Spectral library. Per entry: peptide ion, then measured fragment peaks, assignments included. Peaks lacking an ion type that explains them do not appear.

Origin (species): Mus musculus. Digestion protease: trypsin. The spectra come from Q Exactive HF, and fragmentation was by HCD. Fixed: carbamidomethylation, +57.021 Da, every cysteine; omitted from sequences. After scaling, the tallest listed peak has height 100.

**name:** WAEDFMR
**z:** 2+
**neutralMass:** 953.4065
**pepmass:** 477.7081
Product m/z;RelativeIntensity (%);annotation
120.08;45.7;imm(F)
159.09;100.0;imm(W)
175.12;48.1;y1
230.13;13.0;a2
245.07;2.6;internal-ED
258.12;5.0;b2
289.13;8.4;y2-NH3
306.16;5.8;y2
316.11;5.0;internal-AED
453.22;36.6;y3
551.23;2.1;y4-NH3
568.25;17.3;y4
679.28;9.7;y5-H2O
697.29;29.8;y5
768.33;44.1;y6
//
Posterior probability: 99%

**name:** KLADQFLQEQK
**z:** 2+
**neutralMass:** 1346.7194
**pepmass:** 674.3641
Product m/z;RelativeIntensity (%);annotation
120.08;8.7;imm(F)
129.10;100.0;y1-H2O
130.09;11.6;y1-NH3
147.11;16.9;y1
214.19;2.7;a2
224.17;6.7;b2-H2O
225.16;5.1;b2-NH3
242.19;6.3;b2
257.16;12.8;y2-H2O
258.14;17.6;y2-NH3
275.17;10.2;y2
313.22;2.8;b3
315.13;5.2;internal-ADQ
386.20;11.7;y3-H2O
391.16;2.8;internal-DQF
404.21;7.6;y3
428.25;7.9;b4
462.20;7.0;internal-ADQF
515.24;7.3;y4-NH3
532.27;9.9;y4
645.35;12.2;y5
703.37;8.5;b6
792.43;9.4;y6
816.46;7.1;b7
903.46;5.2;y7-NH3
920.48;7.3;y7
944.51;8.7;b8
1035.50;7.9;y8
1055.54;8.9;b9-H2O
1073.55;6.6;b9
1106.54;26.3;y9
1219.62;13.5;y10
//
Posterior probability: 99%

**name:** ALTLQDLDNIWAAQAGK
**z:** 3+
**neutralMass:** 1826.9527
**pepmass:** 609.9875
Product m/z;RelativeIntensity (%);annotation
129.10;20.6;y1-H2O
130.09;7.4;y1-NH3
147.11;12.2;y1
157.13;54.6;a2
159.09;100.0;imm(W)
185.13;37.4;b2
187.14;20.3;internal-LT-CO
197.13;7.6;internal-LT-H2O
200.10;12.0;internal-AQ
201.12;12.0;internal-DL-CO
204.13;23.1;y2
215.14;11.0;internal-LT
216.10;3.5;internal-QD-CO
229.12;8.9;internal-DL
230.08;6.5;internal-DN
230.13;7.7;internal-WA-CO
242.15;9.0;internal-LQ
244.09;10.9;internal-QD
258.12;9.2;internal-WA
268.16;17.5;b3-H2O
271.14;21.2;internal-AAQ
275.17;35.3;y3
286.18;22.5;b3
342.18;9.2;internal-AAQA
357.17;9.3;internal-LQD
357.68;12.5;y7-NH3^2
381.25;11.6;b4-H2O
385.22;8.1;y4-H2O
386.20;13.8;y4-NH3
403.23;17.8;y4
457.22;3.7;internal-WAAQ
472.20;7.6;internal-QDLD
474.26;46.0;y5
528.26;3.7;y10-H2O^2
545.30;76.1;y6
624.33;6.5;b6-H2O
731.38;73.8;y7
870.45;6.1;b8
984.49;7.6;b9
1097.57;6.4;b10
//
Posterior probability: 99%

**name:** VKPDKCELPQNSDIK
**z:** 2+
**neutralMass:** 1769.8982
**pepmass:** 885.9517
Product m/z;RelativeIntensity (%);annotation
129.10;100.0;y1-H2O
147.11;23.2;y1
228.17;6.5;b2
260.20;32.2;y2
341.18;18.6;internal-KPD
542.22;9.6;internal-PQNSD
576.29;4.6;y5
630.25;6.1;internal-PDKCE
715.34;4.0;y12-NH3^2
743.34;25.8;internal-PDKCEL
772.37;25.2;y13^2
801.41;58.4;y7
914.49;6.7;y8
970.50;6.2;b8
1043.53;4.6;y9
1203.55;8.5;y10
1543.71;23.8;y13
//
Posterior probability: 99%

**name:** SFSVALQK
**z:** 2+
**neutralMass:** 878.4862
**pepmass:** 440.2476
Product m/z;RelativeIntensity (%);annotation
120.08;62.6;imm(F)
129.10;32.7;y1-H2O
130.09;10.4;y1-NH3
147.11;12.0;y1
207.11;100.0;a2
235.11;11.2;b2
257.16;10.8;y2-H2O
258.14;36.0;y2-NH3
275.17;11.6;y2
304.13;4.3;b3-H2O
371.23;5.9;y3-NH3
388.25;8.9;y3
459.29;12.4;y4
558.35;4.5;y5
645.39;27.0;y6
//
Posterior probability: 99%